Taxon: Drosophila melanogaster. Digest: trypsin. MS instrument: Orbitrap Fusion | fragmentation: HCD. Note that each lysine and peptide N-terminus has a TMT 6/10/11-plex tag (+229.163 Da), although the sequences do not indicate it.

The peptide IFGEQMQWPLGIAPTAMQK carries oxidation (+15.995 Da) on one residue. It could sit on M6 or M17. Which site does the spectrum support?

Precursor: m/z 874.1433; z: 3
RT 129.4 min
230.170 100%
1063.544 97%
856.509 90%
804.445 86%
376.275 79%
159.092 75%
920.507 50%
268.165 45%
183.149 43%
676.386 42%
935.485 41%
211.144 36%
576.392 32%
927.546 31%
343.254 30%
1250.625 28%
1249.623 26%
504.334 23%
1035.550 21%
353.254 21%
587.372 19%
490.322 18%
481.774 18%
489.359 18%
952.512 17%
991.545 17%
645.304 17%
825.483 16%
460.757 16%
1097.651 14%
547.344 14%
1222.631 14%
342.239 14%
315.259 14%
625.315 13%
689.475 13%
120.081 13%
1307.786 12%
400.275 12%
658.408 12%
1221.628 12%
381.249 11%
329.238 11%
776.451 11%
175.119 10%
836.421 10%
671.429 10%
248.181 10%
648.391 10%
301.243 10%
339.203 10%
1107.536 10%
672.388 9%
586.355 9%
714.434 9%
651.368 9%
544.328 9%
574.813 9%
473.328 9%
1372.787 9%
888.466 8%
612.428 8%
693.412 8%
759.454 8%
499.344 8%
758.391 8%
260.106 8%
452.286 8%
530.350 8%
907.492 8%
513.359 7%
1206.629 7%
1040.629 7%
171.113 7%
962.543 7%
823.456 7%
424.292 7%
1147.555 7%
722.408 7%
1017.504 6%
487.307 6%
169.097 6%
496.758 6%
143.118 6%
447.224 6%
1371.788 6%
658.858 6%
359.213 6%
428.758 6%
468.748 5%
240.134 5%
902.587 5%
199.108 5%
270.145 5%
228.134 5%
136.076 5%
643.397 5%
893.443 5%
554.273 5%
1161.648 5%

Result: site M17, IFGEQMQWPLGIAPTAM[Oxidation]QK. The site that agrees with y6 at 920.507, b6 at 935.485 and b7 at 1063.544 is M17 and not M6.

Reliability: 0.99
Explained peaks: y1 (376.28) | y2 (504.33) | y3 (651.37) | y4 (722.41) | y5 (823.46) | y6 (920.51) | y6++ (460.76) | y7 (991.55) | y9 (1161.65) | y11 (1371.79) | b1 (343.25) | b2 (490.32) | b3 (547.34) | b4 (676.39) | b5 (804.45) | b6 (935.49) | b7 (1063.54) | b8 (1249.62) | y2-NH3 (487.31) | y3-CH4SO (587.37) | y4-CH4SO (658.41) | y5-CH4SO (759.45) | y6-CH4SO (856.51) | y6-CH4SO++ (428.76) | y7-CH4SO (927.55) | y8-CH4SO (1040.63) | y9-CH4SO (1097.65) | y11-CH4SO (1307.79) | a1 (315.26) | a4 (648.39) | a5 (776.45) | a6 (907.49) | a7 (1035.55) | a8 (1221.63) | PLG internal (268.17) | APT internal (270.15) | GIAP internal (339.20) | PLGI internal (381.25) | PLGIA internal (452.29) | immonium F (120.08) | immonium W (159.09) | whole tag (230.17) | a8 isotope (1222.63) | b8 isotope (1250.63) | y11 isotope (1372.79)